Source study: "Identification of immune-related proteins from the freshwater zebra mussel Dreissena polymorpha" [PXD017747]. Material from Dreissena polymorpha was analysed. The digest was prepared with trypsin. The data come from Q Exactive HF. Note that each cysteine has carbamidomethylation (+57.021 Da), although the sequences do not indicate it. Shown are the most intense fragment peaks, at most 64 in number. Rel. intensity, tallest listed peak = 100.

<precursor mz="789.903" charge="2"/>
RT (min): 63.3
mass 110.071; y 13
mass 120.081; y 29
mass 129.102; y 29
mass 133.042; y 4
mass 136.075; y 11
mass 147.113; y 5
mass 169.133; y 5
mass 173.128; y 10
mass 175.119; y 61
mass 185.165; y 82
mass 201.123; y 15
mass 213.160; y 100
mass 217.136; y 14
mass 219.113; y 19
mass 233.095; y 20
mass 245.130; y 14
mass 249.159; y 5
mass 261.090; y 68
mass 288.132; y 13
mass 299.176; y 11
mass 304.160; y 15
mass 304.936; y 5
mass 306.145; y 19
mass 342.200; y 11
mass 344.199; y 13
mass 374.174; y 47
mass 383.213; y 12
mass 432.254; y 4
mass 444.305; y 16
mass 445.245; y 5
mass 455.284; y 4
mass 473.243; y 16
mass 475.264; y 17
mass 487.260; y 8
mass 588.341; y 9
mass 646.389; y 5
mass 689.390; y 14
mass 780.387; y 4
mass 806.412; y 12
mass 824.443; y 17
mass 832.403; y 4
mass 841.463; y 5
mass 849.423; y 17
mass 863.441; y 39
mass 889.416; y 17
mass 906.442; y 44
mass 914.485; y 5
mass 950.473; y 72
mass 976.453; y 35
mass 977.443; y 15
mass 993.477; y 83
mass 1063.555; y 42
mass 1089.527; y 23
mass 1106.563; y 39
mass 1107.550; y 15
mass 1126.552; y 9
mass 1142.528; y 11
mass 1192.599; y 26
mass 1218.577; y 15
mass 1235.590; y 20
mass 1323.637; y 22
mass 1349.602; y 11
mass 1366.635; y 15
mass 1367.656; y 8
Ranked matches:
#1 VLMELSGCTLK[Carbamyl]ER [good, 90%]
Mods: carbamylation on K11; Chemical formula: C65H115N19O22S2; Bond coverage: 11 of 12; Protein's organism: Dreissena polymorpha; Precursor neutral mass: 1577.791 Da
Peak labels:
mass 110.071; y 13; ann ?
mass 120.081; y 29; ann ?
mass 129.102; y 29; ann ?
mass 133.042; y 4; ann imm C(cam)
mass 136.075; y 11; ann ?
mass 147.113; y 5; ann ?
mass 169.133; y 5; ann ?
mass 173.128; y 10; ann int(LS-CO)
mass 175.119; y 61; ann y1
mass 185.165; y 82; ann a2
mass 201.123; y 15; ann int(LS)
mass 213.160; y 100; ann b2
mass 217.136; y 14; ann int(LM-CO)
mass 219.113; y 19; ann ?
mass 233.095; y 20; ann int(ME-CO)
mass 245.130; y 14; ann int(LM)
mass 249.159; y 5; ann ?
mass 261.090; y 68; ann int(ME)
mass 288.132; y 13; ann ?
mass 299.176; y 11; ann ?
mass 304.160; y 15; ann y2
mass 304.936; y 5; ann ?
mass 306.145; y 19; ann ?
mass 342.200; y 11; ann ?
mass 344.199; y 13; ann b3
mass 374.174; y 47; ann int(LME)
mass 383.213; y 12; ann ?
mass 432.254; y 4; ann ?
mass 444.305; y 16; ann ?
mass 445.245; y 5; ann a4
mass 455.284; y 4; ann ?
mass 473.243; y 16; ann b4
mass 475.264; y 17; ann y3
mass 487.260; y 8; ann int(LMEL)
mass 588.341; y 9; ann y4
mass 646.389; y 5; ann ?
mass 689.390; y 14; ann y5
mass 780.387; y 4; ann ?
mass 806.412; y 12; ann ?
mass 824.443; y 17; ann ?
mass 832.403; y 4; ann y6-NH3
mass 841.463; y 5; ann ?
mass 849.423; y 17; ann y6
mass 863.441; y 39; ann ?
mass 889.416; y 17; ann y7-NH3
mass 906.442; y 44; ann y7
mass 914.485; y 5; ann ?
mass 950.473; y 72; ann ?
mass 976.453; y 35; ann y8-NH3
mass 977.443; y 15; ann ?
mass 993.477; y 83; ann y8
mass 1063.555; y 42; ann ?
mass 1089.527; y 23; ann y9-NH3
mass 1106.563; y 39; ann y9
mass 1107.550; y 15; ann ?
mass 1126.552; y 9; ann ?
mass 1142.528; y 11; ann ?
mass 1192.599; y 26; ann ?
mass 1218.577; y 15; ann y10-NH3
mass 1235.590; y 20; ann y10
mass 1323.637; y 22; ann ?
mass 1349.602; y 11; ann y11-NH3
mass 1366.635; y 15; ann y11
mass 1367.656; y 8; ann ?